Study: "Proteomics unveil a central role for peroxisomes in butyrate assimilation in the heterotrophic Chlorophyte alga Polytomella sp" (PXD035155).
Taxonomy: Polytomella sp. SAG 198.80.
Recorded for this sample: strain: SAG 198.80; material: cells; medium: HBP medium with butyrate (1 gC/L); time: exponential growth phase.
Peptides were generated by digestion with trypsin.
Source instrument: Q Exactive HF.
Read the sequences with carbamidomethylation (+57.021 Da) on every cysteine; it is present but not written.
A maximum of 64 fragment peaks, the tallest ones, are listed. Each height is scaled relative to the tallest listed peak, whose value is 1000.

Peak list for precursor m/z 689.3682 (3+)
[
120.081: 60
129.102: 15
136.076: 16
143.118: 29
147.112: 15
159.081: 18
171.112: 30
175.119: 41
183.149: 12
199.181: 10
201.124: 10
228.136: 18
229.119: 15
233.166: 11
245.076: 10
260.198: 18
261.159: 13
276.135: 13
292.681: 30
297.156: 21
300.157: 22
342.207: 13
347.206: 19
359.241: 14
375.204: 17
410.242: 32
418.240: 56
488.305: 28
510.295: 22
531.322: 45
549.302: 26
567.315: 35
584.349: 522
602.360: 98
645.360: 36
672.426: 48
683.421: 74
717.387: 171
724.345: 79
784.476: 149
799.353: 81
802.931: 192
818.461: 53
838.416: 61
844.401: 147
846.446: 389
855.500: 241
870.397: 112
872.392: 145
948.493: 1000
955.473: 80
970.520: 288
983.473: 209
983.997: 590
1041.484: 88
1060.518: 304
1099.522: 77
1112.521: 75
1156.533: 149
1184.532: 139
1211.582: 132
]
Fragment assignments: F immonium 120.081 | a2 143.118 | b2 171.112 | y1 175.119 | internal-SL 201.124 | b3 228.136 | internal-ID 229.119 | internal-AGF 276.135 | y5^2 292.681 | internal-PQA 297.156 | y6^2 342.207 | a4 347.206 | y3 359.241 | b4 375.204 | y5-NH3 567.315 | y5 584.349 | y6 683.421 | y7 784.476 | b8 799.353 | y15^2 802.931 | y16^2 846.446 | y8 855.500 | b9 870.397 | y18^2 948.493 | y9 970.520 | b10 983.473 | y19^2 983.997 | b12 1211.582
Suggested sequence: VAGFSSLDALIDATVPQAIR, carrying a sodium ion in place of a proton (+21.982 Da) at an undetermined site, good
Measured neutral mass: 2065.083 Da